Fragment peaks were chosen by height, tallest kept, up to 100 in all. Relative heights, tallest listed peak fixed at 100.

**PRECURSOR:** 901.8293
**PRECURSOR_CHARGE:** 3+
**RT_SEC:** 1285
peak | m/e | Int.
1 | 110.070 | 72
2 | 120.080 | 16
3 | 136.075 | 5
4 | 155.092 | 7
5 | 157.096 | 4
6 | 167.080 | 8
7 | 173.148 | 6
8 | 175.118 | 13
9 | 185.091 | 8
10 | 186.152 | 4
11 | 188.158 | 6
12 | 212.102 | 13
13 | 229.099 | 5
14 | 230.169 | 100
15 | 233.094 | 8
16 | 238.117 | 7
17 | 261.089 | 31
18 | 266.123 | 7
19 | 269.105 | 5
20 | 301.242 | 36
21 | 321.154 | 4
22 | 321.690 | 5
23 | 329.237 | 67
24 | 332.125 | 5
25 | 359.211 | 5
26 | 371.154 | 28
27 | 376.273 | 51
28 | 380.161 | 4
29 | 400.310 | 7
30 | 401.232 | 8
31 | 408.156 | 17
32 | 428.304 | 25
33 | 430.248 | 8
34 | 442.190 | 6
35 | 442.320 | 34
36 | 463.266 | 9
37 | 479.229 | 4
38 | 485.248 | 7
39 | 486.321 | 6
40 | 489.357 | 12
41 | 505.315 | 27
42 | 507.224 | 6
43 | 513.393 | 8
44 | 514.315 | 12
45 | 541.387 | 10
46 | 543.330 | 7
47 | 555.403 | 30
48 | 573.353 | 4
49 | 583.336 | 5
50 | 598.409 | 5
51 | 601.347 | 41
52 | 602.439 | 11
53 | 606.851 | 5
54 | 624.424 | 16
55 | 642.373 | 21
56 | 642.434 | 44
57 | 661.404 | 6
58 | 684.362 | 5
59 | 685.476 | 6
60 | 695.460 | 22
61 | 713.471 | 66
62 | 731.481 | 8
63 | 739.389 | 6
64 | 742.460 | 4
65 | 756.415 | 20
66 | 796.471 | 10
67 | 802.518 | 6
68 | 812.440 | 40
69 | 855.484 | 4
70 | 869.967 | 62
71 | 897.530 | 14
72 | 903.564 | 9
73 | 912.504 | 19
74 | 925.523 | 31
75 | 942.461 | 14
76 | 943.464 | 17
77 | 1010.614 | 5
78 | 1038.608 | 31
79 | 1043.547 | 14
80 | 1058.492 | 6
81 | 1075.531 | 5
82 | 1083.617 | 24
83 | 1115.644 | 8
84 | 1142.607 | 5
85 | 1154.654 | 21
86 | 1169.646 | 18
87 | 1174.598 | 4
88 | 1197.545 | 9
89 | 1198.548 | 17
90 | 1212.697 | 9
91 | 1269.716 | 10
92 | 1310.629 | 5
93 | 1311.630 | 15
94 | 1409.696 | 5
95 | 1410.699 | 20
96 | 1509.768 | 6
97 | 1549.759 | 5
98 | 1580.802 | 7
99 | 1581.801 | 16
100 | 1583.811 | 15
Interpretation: (+229.16)-GNLSPNLLMHQGPPDTAELIK(+229.16), 0.99
PTMs: a TMT 6/10/11-plex tag on the N-terminus and a TMT 6/10/11-plex tag on K21
Chemical formula: C114[13C]8H201N29[15N]2O35S
Share of listed intensity explained: 37%
Backbone bonds with an ion: 16 of 20
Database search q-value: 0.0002
Order not shown by the fragments: G1-N2, P5-N6, H10-Q11, P14-D15
Peak assignments:
- imm H, 110.070
- cleaved tag, 230.169
- y1, 376.273
- b2, 401.232
- a3, 486.321
- y2, 489.357
- b3, 514.315
- a4, 573.353
- b4-H2O, 583.336
- b4, 601.347
- y3, 602.439
- y9++, 606.851
- y4-H2O, 713.471
- y4, 731.481
- y5, 802.518
- b6, 812.440
- a7, 897.530
- y6, 903.564
- b7, 925.523
- a8, 1010.614
- b8, 1038.608
- y8, 1115.644
- b9, 1169.646
- y9, 1212.697
- y10, 1269.716

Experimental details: Proteins were subjected to digestion with trypsin. Fragmentation by HCD.